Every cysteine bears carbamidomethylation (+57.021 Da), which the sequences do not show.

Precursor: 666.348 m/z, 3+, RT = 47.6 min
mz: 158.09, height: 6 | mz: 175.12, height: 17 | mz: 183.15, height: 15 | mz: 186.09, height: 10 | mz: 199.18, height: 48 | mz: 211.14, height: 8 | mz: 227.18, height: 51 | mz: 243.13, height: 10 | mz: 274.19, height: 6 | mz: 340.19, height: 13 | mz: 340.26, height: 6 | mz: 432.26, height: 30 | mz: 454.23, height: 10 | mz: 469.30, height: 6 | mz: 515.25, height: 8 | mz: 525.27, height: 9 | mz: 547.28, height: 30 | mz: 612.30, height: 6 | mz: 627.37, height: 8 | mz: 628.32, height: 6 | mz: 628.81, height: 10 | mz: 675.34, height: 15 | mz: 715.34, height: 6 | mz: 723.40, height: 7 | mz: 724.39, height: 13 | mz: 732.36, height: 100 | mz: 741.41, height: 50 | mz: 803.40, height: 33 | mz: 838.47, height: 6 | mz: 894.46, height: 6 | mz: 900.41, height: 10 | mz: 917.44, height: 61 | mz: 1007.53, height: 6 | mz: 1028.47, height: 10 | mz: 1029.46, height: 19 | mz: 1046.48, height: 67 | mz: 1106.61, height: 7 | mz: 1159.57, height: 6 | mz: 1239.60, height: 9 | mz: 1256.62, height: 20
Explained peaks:
732.36 y7+
1046.48 y10+
917.44 y9+
227.18 b2+
741.41 b7+
199.18 a2+
803.40 y8+
432.26 y4+
547.28 y5+
1256.62 y12+
1029.46 y10-NH3+
175.12 y1+
183.15 internal-PL-CO
675.34 y6+
340.19 internal-PLE
724.39 b7-NH3+
1028.47 y10-H2O+
900.41 y9-NH3+
186.09 internal-AN
243.13 internal-IE
628.81 y12++
454.23 internal-NPLE
525.27 internal-PLENA
1239.60 y12-NH3+
211.14 internal-PL
627.37 b6+
723.40 b7-H2O+
158.09 y1-NH3+
715.34 y7-NH3+
838.47 b8+
340.26 b3+
1159.57 y11+
469.30 b4+
274.19 y2+
Proposed peptide: ILIESANPLENAGQDSAVR
Confidence: high
Modified residues: none
Elemental formula: C84H141N25O31
Matched intensity: 95%
Bond coverage: 15 of 18

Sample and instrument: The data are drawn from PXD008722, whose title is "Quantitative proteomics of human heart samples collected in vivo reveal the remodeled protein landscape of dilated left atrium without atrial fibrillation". The sample material stems from Homo sapiens. Sample details: material: right atrium biopsy; clinical group: mitral valve regurgitation; fraction: 12. Enzymatic digestion was performed using trypsin. For these measurements the instrument was Q Exactive and fragmentation was done by HCD.